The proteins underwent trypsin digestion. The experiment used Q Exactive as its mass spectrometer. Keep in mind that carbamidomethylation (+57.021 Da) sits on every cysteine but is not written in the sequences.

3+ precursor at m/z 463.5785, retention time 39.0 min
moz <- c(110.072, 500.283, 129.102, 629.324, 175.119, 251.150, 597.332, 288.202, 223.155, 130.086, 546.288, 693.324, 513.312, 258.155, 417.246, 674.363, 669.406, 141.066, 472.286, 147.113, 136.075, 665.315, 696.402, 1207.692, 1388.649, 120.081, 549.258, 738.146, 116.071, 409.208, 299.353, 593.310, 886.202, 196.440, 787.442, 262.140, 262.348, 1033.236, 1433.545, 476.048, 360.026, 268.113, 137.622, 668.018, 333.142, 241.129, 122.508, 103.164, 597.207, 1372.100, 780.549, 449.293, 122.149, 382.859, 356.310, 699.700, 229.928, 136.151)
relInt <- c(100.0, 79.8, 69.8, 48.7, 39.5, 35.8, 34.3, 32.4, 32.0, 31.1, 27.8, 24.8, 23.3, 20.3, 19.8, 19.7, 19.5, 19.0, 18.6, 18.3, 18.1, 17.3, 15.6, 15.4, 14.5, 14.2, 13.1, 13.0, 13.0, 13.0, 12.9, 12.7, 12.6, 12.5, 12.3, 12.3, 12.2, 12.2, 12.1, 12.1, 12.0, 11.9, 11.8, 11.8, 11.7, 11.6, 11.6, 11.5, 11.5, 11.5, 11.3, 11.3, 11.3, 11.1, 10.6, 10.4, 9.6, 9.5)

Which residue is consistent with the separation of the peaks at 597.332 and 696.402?
The step is 99.070; valine (V) has residue mass 99.068 and matches it.

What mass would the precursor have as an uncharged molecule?
It comes to 1387.714 Da, via (m/z − 1.00728) × 3.

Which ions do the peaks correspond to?
175.119 y1+; 241.129 b2-NH3+; 258.155 b2+; 288.202 y2+; 417.246 y3+; 472.286 a4+; 500.283 b4+; 546.288 y4+; 597.332 b5+; 629.324 y5-CH4SO+; 693.324 y5+; 696.402 b6+

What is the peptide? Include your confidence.
TRLEPVM[Oxidation]EELR
Confidence in the match: confident